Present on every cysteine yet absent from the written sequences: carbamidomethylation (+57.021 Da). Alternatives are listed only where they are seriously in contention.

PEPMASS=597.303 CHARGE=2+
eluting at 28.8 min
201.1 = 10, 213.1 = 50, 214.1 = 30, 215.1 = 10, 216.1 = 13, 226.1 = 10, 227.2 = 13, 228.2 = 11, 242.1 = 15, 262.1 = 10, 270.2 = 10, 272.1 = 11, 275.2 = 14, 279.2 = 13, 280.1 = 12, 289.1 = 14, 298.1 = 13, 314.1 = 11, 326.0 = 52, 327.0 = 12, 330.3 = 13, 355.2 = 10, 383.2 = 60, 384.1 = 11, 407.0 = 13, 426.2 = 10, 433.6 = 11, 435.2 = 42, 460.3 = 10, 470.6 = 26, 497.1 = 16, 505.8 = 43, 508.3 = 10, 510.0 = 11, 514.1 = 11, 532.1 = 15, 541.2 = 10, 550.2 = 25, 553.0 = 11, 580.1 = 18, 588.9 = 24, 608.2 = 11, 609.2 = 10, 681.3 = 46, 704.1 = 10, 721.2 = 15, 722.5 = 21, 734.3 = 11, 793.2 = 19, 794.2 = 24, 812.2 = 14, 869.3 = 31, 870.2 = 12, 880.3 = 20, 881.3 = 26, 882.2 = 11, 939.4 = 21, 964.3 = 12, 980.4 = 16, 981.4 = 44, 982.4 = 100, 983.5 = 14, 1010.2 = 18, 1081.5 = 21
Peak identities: 262.1 y2; 460.3 b5; 734.3 y6; 881.3 y7; 882.2 y7 iso1
Possible peptides: {"LAAGFSHTFDK": 0.65}

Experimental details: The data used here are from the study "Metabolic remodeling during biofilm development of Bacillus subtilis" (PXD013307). The sample analysed here came from Bacillus subtilis subsp. subtilis NCIB 3610 = ATCC 6051 = DSM 10. Experimental condition: strain: NCIB 3610; material: pellicle biofilm cells; time: 28 h. The protease used was trypsin. Fragmentation = HCD. Fragment m/z values are accurate only to about 0.5.